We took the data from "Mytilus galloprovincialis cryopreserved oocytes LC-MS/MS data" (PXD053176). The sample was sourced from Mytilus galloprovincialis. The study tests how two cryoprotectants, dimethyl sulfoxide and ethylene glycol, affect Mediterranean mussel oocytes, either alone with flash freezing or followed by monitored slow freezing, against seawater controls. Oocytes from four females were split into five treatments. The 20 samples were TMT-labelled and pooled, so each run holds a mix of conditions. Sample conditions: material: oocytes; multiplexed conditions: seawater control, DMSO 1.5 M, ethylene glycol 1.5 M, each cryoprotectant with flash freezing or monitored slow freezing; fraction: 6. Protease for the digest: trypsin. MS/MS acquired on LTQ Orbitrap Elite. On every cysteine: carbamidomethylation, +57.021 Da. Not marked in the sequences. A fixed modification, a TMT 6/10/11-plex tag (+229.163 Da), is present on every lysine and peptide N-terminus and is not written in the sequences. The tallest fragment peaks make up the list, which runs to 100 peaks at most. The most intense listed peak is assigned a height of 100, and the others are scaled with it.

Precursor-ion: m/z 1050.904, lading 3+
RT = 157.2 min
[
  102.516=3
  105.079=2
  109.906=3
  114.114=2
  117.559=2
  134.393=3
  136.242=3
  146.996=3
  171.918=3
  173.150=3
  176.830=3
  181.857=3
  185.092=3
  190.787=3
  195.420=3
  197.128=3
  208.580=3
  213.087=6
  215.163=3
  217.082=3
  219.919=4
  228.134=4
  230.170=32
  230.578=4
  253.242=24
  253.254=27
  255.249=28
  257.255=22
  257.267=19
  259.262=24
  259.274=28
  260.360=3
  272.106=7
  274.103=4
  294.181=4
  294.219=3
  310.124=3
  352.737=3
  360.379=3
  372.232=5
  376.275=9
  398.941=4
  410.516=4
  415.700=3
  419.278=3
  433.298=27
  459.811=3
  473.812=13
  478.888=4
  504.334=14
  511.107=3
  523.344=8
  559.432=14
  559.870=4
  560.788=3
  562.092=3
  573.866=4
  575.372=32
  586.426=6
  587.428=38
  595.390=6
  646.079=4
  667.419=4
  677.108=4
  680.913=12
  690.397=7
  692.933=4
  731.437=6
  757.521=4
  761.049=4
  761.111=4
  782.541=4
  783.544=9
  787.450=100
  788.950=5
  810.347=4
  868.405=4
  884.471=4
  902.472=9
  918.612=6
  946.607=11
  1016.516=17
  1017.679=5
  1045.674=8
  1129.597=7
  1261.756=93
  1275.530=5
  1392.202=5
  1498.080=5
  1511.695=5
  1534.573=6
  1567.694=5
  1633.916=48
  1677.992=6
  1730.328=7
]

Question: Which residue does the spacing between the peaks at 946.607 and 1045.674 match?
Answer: The gap amounts to 99.067; the matching residue is valine (V) at residue mass 99.068.

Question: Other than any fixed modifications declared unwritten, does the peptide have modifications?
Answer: No, none to report.

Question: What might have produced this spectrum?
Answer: KPVYVTDVTDGVMSALNDPDAAGK [99%]

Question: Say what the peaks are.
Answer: y6+ = 787.450 | b7+ = 1261.756 | b11+ = 1633.916 | b1+ = 587.428 | y4+ = 575.372 | cleaved tag = 230.170 | y2+ = 433.298 | y8+ = 1016.516 | y3+ = 504.334 | a1+ = 559.432 | b4++ = 473.812 | b8++ = 680.913 | b4+ = 946.607 | b3+ = 783.544 | y1+ = 376.275 | y7+ = 902.472 | b5+ = 1045.674 | b5++ = 523.344 | y9+ = 1129.597 | y5+ = 690.397 | a4+ = 918.612 | b9++ = 731.437 | int DP = 213.087 | a5+ = 1017.679 | b10++ = 788.950 | int TDG = 274.103 | int LN = 228.134 | b6++ = 573.866 | y7-H2O+ = 884.471 | int PV = 197.128 | b1++ = 294.219 | int TD = 217.082 | int DP-CO = 185.092

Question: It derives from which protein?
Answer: NADH dehydrogenase [ubiquinone] 1 alpha subcomplex subunit 9, mitochondrial (MGAL_10B029615, A0A8B6DFM5), residues 246 to 269; the same sequence is also encoded elsewhere (other genes: 1).